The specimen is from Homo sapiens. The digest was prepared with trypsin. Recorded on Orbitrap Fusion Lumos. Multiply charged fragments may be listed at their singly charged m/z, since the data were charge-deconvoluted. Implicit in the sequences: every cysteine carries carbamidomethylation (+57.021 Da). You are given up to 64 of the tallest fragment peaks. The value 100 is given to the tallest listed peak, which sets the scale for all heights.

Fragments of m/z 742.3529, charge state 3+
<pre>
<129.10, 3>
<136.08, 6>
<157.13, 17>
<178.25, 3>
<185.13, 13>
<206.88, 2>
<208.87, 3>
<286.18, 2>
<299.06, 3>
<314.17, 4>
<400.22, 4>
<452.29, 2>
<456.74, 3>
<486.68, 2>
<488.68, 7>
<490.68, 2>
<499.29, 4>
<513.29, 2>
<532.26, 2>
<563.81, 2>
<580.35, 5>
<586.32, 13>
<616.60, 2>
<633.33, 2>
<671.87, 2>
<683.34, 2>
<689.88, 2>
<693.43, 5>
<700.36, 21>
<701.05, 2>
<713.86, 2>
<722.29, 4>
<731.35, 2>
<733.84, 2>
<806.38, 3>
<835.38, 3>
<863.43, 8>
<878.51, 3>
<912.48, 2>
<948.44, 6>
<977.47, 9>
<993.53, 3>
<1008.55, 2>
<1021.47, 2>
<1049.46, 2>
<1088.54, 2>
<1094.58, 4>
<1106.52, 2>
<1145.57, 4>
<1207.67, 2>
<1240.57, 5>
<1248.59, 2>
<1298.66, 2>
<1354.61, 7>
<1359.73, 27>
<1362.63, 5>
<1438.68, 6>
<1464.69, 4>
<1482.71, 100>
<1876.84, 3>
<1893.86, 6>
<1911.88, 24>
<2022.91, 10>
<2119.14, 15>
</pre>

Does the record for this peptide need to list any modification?
Affirmative: a heavy SILAC label on K6 and a heavy SILAC label on R19.

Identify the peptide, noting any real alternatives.
AIEPQK(+8.01)EEADENYNSVNTR(+10.01) [confident, 99%]

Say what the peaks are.
286.18 y2 | 400.22 y3 | 499.29 y4 | 586.32 y5 | 700.36 y6 | 863.43 y7 | 977.47 y8 | 1106.52 y9 | 1911.88 y16 | 185.13 b2 | 314.17 b3 | 1248.59 b11 | 1362.63 b12 | 683.34 y6-NH3 | 835.38 y14-NH3++ | 1893.86 y16-H2O | 2022.91 b18-H2O | 157.13 a2 | 136.08 Y immonium

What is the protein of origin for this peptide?
Syntaxin-4 (STX4, Q12846), residues 103 to 121.

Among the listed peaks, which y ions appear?
y2, y3, y4, y5, y6, y7, y8, y9 and y16.